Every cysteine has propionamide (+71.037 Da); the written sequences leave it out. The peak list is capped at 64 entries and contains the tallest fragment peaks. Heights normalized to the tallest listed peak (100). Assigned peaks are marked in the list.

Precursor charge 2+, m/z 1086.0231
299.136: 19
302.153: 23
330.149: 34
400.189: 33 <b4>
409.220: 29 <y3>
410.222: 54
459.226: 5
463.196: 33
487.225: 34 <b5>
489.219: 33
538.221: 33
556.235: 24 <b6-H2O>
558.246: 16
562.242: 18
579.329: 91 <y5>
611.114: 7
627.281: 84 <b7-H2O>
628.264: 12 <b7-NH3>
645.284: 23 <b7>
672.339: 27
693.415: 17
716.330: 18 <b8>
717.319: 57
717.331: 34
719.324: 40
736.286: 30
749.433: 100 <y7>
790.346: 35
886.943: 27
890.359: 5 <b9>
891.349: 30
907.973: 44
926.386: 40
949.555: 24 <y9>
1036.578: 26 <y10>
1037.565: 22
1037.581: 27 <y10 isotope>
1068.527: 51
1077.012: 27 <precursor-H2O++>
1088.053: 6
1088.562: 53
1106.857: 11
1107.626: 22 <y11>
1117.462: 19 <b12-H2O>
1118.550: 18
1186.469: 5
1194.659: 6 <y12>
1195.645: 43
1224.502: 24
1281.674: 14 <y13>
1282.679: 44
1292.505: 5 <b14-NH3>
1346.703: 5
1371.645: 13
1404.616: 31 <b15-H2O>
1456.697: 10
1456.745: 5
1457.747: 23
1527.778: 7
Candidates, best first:
1. [Formyl]-SNVASSAACSSASSLGLGLAYR: 60%
2. S[Formyl]NVASSAACSSASSLGLGLAYR: 10%
3. SNVASS[Formyl]AACSSASSLGLGLAYR: 5%
4. anything else: 25%
Positional isomers that this scan does not fully resolve.
Neutral mass: 2170.032 Da

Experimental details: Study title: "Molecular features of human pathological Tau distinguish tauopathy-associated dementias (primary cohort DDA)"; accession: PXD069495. The origin of the sample is Homo sapiens. Conditions of this sample: material: cerebral cortex; clinical group: chronic traumatic encephalopathy; extract: sarkosyl-insoluble fraction. Digested with trypsin. Note that the instrument was timsTOF Pro.